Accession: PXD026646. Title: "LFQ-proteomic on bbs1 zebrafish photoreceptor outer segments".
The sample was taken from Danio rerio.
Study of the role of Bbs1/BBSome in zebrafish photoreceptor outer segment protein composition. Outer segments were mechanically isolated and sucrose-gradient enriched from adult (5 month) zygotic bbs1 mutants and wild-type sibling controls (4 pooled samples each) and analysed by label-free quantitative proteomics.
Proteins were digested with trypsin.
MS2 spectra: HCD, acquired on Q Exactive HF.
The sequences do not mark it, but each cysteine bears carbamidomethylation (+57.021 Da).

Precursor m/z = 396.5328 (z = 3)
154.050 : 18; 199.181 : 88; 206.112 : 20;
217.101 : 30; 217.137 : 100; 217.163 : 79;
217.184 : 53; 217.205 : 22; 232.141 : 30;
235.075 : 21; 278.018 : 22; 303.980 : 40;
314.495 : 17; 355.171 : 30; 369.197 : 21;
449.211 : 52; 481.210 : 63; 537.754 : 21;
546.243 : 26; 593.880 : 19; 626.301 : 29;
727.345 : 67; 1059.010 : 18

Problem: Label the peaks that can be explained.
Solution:
m/z 199.181: a2
m/z 232.141: y2
m/z 355.171: y6-H2O++
m/z 369.197: y3
m/z 449.211: y8-CH4SO++
m/z 481.210: y8++
m/z 537.754: y9++
m/z 626.301: y5
m/z 727.345: y6

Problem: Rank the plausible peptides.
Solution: LLSM[Oxidation]TQEHGR [99%]

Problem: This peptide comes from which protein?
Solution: D-serine dehydratase (zgc:162816, A0AB13A9S2), residues 309 to 318.

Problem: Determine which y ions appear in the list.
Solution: y2, y3, y5, y6, y8 and y9.

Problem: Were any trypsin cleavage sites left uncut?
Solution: There are none.